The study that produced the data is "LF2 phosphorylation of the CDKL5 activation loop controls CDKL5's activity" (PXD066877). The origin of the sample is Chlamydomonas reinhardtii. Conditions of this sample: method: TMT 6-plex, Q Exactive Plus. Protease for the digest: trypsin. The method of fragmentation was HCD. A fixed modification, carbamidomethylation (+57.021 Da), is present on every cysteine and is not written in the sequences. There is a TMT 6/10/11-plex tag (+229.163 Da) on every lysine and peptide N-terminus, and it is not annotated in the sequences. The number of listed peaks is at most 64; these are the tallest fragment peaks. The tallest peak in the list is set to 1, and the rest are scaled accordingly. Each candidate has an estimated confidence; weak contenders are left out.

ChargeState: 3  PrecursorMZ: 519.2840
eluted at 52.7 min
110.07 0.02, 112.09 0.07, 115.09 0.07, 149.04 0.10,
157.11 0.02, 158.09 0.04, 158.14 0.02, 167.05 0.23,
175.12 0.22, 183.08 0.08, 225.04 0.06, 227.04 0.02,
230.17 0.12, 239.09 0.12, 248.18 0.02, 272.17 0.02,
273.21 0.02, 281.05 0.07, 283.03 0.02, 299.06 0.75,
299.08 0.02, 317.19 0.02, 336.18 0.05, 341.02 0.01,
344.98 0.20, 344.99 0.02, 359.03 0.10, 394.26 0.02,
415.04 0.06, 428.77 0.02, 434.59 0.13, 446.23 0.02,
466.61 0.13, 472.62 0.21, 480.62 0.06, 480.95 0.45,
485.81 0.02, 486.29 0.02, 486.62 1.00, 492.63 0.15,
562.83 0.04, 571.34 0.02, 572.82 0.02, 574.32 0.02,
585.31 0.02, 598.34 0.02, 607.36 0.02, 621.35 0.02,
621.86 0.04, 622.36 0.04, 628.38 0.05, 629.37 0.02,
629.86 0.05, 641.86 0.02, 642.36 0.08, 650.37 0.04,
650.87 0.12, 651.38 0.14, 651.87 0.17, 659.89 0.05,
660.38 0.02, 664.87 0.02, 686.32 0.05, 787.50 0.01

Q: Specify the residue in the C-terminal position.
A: Arginine, written R.

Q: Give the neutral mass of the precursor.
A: 1554.830 Da; that is (m/z − 1.00728) times 3.

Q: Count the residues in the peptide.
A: Peptide length = 9 residues.

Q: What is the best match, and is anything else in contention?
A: AKES[Phospho]REAAR
Estimated probability: 98%
Alternative assignments: none

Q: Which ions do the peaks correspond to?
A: immonium R-17 = 112.09, y1-18 = 157.11, y1-17 = 158.09, y1 = 175.12, intact tag = 230.17, a1 = 273.21, y3 = 317.19, y6-98^2 = 336.18, b3^2 = 394.26, b4-98^2 = 428.77, y4 = 446.23, p-98^3 = 486.62, b6-98^2 = 571.34, y5-17 = 585.31, b3 = 787.50

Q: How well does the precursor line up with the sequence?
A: Taking 519.2834 as the calculated m/z, the error equals +1.1 ppm.

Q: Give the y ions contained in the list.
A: y1, y3 and y4.

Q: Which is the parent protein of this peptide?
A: Uncharacterized protein (CHLRE_05g241900v5, A0A2K3DSJ4), residues 54 to 62.